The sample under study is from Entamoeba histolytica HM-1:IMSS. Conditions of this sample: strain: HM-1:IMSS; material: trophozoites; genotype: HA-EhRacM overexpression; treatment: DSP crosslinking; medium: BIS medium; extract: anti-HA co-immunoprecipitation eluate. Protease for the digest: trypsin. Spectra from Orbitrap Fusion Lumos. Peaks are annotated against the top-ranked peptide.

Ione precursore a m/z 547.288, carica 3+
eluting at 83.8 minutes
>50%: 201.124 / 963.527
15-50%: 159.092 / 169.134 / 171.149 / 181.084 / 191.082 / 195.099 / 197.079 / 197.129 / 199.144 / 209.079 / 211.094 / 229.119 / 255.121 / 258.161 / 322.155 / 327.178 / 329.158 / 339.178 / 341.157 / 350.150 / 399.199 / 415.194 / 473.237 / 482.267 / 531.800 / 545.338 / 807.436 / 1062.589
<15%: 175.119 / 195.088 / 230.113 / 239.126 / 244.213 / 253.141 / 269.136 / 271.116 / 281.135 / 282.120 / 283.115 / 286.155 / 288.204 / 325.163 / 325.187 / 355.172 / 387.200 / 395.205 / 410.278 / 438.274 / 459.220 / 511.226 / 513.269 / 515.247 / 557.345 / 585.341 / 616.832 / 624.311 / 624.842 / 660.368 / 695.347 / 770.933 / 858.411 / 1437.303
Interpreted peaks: 201.124 -> a2, 963.527 -> y8, 1062.589 -> y9, 807.436 -> y6, 159.092 -> imm. W, 531.800 -> y9(2+), 545.338 -> y4, 229.119 -> b2, 482.267 -> y8(2+), 660.368 -> y5, 624.842 -> y10(2+), 288.204 -> y2, 175.119 -> y1
Interpretation: DLYWVGVFDKELR
ID confidence: secure, 99%
Modifications: none | Formula: C78H114N18O21 | Explained intensity: 31% | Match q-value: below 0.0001 | Taxon: Entamoeba histolytica | Order not shown by the fragments: D1-L2, G6-V7, K10-E11